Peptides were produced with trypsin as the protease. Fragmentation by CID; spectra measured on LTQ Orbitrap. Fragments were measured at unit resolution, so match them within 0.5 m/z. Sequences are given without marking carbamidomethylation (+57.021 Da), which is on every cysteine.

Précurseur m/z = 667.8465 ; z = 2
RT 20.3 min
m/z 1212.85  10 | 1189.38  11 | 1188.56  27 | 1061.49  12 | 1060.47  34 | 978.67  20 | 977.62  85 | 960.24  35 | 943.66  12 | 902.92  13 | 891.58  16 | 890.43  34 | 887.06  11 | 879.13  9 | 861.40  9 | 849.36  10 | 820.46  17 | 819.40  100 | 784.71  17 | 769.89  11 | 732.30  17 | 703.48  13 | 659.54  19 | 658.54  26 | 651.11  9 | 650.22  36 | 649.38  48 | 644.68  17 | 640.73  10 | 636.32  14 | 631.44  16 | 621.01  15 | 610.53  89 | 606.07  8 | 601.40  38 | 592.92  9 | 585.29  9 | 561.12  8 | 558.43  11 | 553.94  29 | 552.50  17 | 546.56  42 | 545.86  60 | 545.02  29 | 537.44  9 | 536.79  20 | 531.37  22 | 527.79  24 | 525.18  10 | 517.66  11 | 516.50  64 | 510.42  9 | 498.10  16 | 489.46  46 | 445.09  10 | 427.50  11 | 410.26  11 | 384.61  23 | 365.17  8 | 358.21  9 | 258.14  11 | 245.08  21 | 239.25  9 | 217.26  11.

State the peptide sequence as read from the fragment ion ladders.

The neutral mass is 1333.678 Da for the 2+ precursor at m/z 667.8465.

y series, reading in from the C-terminus, initial value water plus a proton (19.018):
y ion 516.50: +497.48 = residues left unassigned
y ion 631.44: +114.94 = D
y ion 732.30: +100.86 = T
y ion 819.40: +87.10 = S
y ion 890.43: +71.03 = A
y ion 977.62: +87.19 = S
Beyond the last y ion, up to the whole peptide (MH+): 357.07 = residues left unassigned

We read the b series from the N-terminus, starting from a proton (1.007):
b2 245.08: +244.07 = possibly D + E, or F + P, or L/I + M, or M(+15.99) + P (order not shown)
b3 358.21: +113.13 = L/I
b4 445.09: +86.88 = S
b ion 1060.47: +615.38 = residues left unassigned
b ion 1188.56: +128.09 = K/Q
Delta (MH+ - H2O - last b): 128.12 = K/Q

The complement of y 516.50 lies 241.28 from b 1060.47: possibly K/Q + L/I (order not shown)

Putting the steps together: [gap 244.07]LSASTD[gap 241.28](K/Q)(K/Q). This is not a full sequence. L = Leu or Ile.

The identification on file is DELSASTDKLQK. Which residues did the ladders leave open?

DE weighs 244.070, for the gap of 244.07.
KL weighs 241.179, for the gap of 241.28.
Its calculated mass is 1333.673 Da, and the precursor gives 1333.678.

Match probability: 99%
Peak assignments: 217.26 is a2, 245.08 is b2, 258.14 is y2-NH3, 358.21 is b3, 410.26 is y7 2+, 445.09 is b4, 489.46 is y9 2+, 498.10 is b5-H2O, 516.50 is y4, 517.66 is y4 isotope, 545.86 is y10 2+, 585.29 is b6-H2O, 610.53 is y11 2+, 631.44 is y5, 732.30 is y6, 819.40 is y7, 820.46 is y7 isotope, 890.43 is y8, 891.58 is y8 isotope, 977.62 is y9, 978.67 is y9 isotope, 1060.47 is b10, 1061.49 is b10 isotope, 1188.56 is b11, 1189.38 is b11 isotope